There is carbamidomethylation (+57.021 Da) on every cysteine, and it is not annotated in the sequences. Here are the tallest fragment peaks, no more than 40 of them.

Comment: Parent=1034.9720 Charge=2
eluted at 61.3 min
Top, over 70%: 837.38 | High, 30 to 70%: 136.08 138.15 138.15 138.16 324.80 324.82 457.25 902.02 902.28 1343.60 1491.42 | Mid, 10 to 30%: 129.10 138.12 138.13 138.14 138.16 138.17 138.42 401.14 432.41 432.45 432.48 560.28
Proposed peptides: {"VYYGTAASAANYGGYGGNANK": "60%"}
Peaks accounted for:
m/z 560.28: y6
m/z 837.38: y9
m/z 1343.60: y14
m/z 129.10: y1-H2O
m/z 136.08: imm. Y

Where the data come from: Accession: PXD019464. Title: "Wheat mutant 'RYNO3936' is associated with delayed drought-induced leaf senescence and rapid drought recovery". Source species: Triticum aestivum. Recorded for this sample: material: leaf. enzyme=trypsin. For these measurements the instrument was Orbitrap Fusion.